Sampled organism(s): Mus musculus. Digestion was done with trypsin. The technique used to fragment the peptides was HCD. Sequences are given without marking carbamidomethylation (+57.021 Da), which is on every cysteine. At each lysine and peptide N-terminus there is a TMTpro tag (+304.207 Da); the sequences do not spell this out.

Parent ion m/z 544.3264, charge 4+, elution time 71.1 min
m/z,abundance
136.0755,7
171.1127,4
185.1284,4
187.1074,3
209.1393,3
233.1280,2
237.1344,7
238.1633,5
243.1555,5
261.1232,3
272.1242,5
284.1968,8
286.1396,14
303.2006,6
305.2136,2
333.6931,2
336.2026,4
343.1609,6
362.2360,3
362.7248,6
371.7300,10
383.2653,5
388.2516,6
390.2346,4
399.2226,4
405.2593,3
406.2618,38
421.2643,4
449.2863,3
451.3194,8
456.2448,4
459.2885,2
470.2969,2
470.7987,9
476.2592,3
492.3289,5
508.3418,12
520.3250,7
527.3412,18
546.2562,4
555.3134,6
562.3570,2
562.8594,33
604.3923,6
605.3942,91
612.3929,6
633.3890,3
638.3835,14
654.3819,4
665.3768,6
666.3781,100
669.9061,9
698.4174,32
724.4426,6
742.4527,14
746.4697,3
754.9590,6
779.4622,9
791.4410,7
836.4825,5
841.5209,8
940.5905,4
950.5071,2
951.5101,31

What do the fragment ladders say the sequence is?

The precursor m/z of 544.3264 at charge 4+ translates to a neutral mass of 2173.276 Da.

y ladder from the C-terminus, baseline water + proton = 19.018:
y1 451.3194: +432.3016 = K(+304.21)
y2 508.3418: +57.0224 = G
y3 605.3942: +97.0524 = P
y4 742.4527: +137.0585 = H
y5 841.5209: +99.0682 = V
y6 940.5905: +99.0696 = V
Subtract the last y ion from the whole peptide (MH+): 1233.69 = an unread stretch

Beginning at a proton (1.007), read the b ions from the N-terminus:
b1 406.2618: +405.2545 = T with the terminal +304.21
b3 666.3781: +260.1163 = a gap consistent with L/I + M(+15.99), or P + Y
b4 779.4622: +113.0841 = L/I
b5 836.4825: +57.0203 = G
b6 951.5101: +115.0276 = D

From b 951.5101, y 940.5905 and the neutral mass: 283.19 = an unread stretch

So far the sequence reads T[260.1163]LGD[283.19]VVHPGK, with masses in place of the unread parts. Any L could be I.

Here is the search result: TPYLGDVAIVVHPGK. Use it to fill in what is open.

Gap 260.1163 -> PY (260.116)
Gap 283.19 -> VAI (283.190)
Calculated mass 2173.276 Da; observed 2173.276 Da.

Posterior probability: 99%
Peak labels:
y1 451.3194
y2 508.3418
y3 605.3942
y3^2 303.2006
y4 742.4527
y4^2 371.7300
y5 841.5209
y5^2 421.2643
y6 940.5905
y6^2 470.7987
y7^2 527.3412
y8^2 562.8594
y9^2 612.3929
y10^2 669.9061
y11^2 698.4174
y12^2 754.9590
b1 406.2618
b3 666.3781
b4 779.4622
b5 836.4825
b6 951.5101
y4-H2O 724.4426
a3 638.3835
internal LG 171.1127
internal AI 185.1284
internal VH-CO 209.1393
internal PY-CO 233.1280
internal VH 237.1344
internal PY 261.1232
internal GDV 272.1242
internal VAI 284.1968
internal LGD 286.1396
internal VVH 336.2026
internal GDVA 343.1609
internal VAIV 383.2653
internal DVAI 399.2226
internal IVVH 449.2863
internal PYLGD 546.2562
immonium Y 136.0755
whole tag 305.2136